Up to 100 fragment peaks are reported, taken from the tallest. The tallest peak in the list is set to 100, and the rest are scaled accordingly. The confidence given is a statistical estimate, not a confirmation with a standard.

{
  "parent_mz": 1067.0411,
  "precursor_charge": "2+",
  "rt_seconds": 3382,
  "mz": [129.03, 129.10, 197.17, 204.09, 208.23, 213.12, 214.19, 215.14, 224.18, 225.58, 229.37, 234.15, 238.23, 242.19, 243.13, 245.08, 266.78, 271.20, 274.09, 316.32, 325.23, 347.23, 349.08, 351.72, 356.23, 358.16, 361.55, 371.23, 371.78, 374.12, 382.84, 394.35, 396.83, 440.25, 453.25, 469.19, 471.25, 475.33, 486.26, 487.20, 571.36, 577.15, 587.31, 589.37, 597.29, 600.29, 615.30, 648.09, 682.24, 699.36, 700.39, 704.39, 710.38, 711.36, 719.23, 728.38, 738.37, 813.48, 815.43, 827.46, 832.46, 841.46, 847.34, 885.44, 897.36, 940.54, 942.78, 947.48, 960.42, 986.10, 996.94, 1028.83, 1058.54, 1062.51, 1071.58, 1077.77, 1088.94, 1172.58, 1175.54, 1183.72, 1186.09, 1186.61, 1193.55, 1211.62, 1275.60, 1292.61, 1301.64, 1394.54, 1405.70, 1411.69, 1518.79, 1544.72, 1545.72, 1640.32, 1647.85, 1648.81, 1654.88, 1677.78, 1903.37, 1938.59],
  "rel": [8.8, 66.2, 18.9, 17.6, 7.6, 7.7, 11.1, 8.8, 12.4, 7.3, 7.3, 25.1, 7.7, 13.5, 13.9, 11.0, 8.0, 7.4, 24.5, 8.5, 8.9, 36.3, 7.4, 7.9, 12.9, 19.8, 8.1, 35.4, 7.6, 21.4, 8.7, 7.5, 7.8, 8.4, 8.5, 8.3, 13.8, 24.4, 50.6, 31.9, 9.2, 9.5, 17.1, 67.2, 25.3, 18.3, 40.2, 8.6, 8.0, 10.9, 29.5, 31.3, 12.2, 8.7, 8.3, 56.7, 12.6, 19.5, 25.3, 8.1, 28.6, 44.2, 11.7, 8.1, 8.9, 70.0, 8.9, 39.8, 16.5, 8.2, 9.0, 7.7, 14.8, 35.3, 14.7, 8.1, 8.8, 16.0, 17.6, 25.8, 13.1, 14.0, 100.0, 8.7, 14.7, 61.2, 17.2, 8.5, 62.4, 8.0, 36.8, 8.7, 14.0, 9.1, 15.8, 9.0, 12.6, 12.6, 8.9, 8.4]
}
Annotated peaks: 234.15 -> y2 +SK | 347.23 -> y3 +L | 475.33 -> y4 +K | 589.37 -> y5 +N | 704.39 -> y6 +N[Deamidated] | 832.46 -> y7 +Q | 947.48 -> y8 +D | 1062.51 -> y9 +D | 1193.55 -> y10 +M | 1292.61 -> y11 +V | 1405.70 -> y12 +L | 1518.79 -> y13 +I | 242.19 -> b2 +KL | 371.23 -> b3 +E | 486.26 -> b4 +D | 615.30 -> b5 +E | 728.38 -> b6 +I | 841.46 -> b7 +L | 940.54 -> b8 +V | 1071.58 -> b9 +M | 1186.61 -> b10 +D | 1301.64 -> b11 +D | 1544.72 -> b13 +QN[Deamidated] | 129.10 -> y1-18 | 571.36 -> y5-18 | 815.43 -> y7-17 | 1175.54 -> y10-18 | 1275.60 -> y11-17 | 224.18 -> b2-18 | 597.29 -> b5-18 | 710.38 -> b6-18 | 711.36 -> b6-17 | 1411.69 -> b12-18 | 214.19 -> a2 | 587.31 -> a5 | 700.39 -> a6 | 1058.54 -> p-17^2+ | 215.14 -> internal-LE-28 | 243.13 -> internal-LE | 245.08 -> internal-ED | 356.23 -> internal-NKL | 358.16 -> internal-LED | 374.12 -> internal-EDE | 471.25 -> internal-DEIL | 487.20 -> internal-LEDE | 1545.72 -> b13 isotope
First choice: KLEDEILVMDDQN[Deamidated]NKLSK [confident]
Elemental formula: C90H153N23O34S; Calculated mass: 2132.0671 Da; Precursor mass error: +0.3 ppm; Source protein: Myosin-11 (MYH11, P35749); Species: Homo sapiens; Precursor neutral mass: 2132.068 Da

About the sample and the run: The biological source of the sample is Homo sapiens. Recorded for this sample: clinical group: histologically normal; time: adult; material: prostate; extract: SDS-PAGE gel protein fractionation; method: gel fractionation, LTQ Orbitrap Elite; fraction: 05. Cleavage enzyme: trypsin. Fragmentation used: HCD.